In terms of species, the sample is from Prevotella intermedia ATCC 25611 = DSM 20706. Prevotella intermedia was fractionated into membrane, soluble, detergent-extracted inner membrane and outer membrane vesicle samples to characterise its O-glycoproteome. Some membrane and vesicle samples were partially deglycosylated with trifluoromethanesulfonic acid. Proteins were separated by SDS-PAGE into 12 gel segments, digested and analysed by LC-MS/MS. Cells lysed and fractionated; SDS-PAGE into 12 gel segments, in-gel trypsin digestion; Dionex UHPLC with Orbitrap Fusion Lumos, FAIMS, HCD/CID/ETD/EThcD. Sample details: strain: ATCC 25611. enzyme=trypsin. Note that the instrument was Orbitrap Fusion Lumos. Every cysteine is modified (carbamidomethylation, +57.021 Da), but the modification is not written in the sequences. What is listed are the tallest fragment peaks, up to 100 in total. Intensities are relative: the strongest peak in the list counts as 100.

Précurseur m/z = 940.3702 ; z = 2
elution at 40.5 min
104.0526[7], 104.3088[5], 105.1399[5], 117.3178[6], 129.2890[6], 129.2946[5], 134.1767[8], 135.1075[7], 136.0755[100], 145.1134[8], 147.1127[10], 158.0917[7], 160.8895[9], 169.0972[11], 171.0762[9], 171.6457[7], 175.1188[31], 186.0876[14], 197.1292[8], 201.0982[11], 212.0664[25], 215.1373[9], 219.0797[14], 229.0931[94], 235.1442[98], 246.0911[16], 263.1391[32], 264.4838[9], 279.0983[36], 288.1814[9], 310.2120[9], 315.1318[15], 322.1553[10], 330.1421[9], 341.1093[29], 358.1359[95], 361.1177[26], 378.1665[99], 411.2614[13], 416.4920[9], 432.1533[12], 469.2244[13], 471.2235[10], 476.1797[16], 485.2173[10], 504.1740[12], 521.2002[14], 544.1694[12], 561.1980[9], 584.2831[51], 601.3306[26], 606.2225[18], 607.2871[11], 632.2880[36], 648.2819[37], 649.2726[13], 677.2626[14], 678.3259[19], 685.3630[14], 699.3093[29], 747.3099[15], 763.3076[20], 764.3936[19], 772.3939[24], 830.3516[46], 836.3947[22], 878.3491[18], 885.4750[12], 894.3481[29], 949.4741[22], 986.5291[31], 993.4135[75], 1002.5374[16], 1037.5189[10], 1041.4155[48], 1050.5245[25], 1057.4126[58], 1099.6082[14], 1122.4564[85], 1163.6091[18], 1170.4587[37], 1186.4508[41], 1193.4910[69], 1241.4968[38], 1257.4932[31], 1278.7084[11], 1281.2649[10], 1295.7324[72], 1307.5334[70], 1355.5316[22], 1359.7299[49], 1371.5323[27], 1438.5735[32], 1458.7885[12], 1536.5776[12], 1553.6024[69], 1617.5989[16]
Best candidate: VYDMNAEYMDYYM[Oxidation]R, probability 95%; else VYDMNAEYM[Oxidation]DYYMR, probability 5%
The fragments leave the site open.
Modified residues: oxidation on M13
Elemental formula: C82H114N18O27S3
Precursor error: -0.2 ppm
Matched intensity: 50%
Bond coverage: 12 of 13
Taxon: Prevotella intermedia
Observed mass: 1878.726 Da
Stretches of unproven order: V1-Y2
Fragment ions under the best match:
  175.1188 y1
  322.1553 y2
  485.2173 y3
  648.2819 y4
  763.3076 y5
  894.3481 y6
  1057.4126 y7
  1186.4508 y8
  1257.4932 y9
  1371.5323 y10
  1617.5989 y12
  263.1391 b2
  378.1665 b3
  158.0917 y1-NH3
  584.2831 y4-CH4SO
  699.3093 y5-CH4SO
  830.3516 y6-CH4SO
  993.4135 y7-CH4SO
  1122.4564 y8-CH4SO
  1193.4910 y9-CH4SO
  1307.5334 y10-CH4SO
  1438.5735 y11-CH4SO
  1553.6024 y12-CH4SO
  606.2225 b5-NH3
  677.2626 b6-NH3
  235.1442 a2
  315.1318 internal NAE
  361.1177 internal DMN
  432.1533 internal DMNA
  104.0526 M immonium
  136.0755 Y immonium
Probable co-eluting peptide: NNEYPVITISAANAQM[Oxidation]K/2 at m/z 940.46, with y1 147.1127, b2 229.0931, b3 358.1359, b4 521.2002, y5 607.2871, y6 678.3259, y8 836.3947, y9 949.4741, y10 1050.5245, y11 1163.6091, y13 1359.7299